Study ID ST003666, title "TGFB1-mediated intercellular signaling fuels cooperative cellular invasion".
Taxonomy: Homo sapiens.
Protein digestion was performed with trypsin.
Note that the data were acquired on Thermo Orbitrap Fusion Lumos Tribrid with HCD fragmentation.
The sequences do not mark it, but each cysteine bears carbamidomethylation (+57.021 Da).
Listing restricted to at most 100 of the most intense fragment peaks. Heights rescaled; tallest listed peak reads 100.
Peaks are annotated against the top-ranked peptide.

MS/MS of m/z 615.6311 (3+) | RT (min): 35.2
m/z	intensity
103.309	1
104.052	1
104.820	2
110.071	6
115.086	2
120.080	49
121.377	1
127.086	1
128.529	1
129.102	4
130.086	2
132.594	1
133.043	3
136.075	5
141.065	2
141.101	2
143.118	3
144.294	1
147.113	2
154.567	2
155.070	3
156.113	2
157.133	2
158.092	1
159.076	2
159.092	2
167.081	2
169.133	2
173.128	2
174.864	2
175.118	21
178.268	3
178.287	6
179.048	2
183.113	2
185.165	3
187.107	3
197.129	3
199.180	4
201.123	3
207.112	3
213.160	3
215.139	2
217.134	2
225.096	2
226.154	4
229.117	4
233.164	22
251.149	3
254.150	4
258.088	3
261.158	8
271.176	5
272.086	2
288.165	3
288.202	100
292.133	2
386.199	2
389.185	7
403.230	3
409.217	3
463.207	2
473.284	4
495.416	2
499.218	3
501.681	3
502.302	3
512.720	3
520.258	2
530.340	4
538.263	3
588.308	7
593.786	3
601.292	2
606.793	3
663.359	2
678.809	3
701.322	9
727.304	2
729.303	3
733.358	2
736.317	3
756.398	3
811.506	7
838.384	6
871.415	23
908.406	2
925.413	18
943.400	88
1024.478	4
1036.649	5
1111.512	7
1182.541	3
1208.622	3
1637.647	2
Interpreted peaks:
y1	175.118
y3	409.217
y4	538.263
y5	701.322
y6	838.384
y7	925.413
y7++	463.207
y8	1024.478
y9	1111.512
y10	1182.541
y12++	678.809
y13++	736.317
b2	261.158
y1-NH3	158.092
a2	233.164
imm(H)	110.071
imm(F)	120.080
imm(Y)	136.075
Peptide call: FLLDSSASVSHYEFSR (prob. 99%)
Calculated monoisotopic mass: 1843.8741 Da
Explained intensity: 29%
Cleavages seen: 12 of 15
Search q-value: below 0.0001
Protein: von Willebrand factor A domain-containing protein 1 (VWA1, Q6PCB0)
Protein's organism: Homo sapiens
Peptide ends: one end was not made by the enzyme
Order not fixed by the main ion series: F1-L2, F14-S15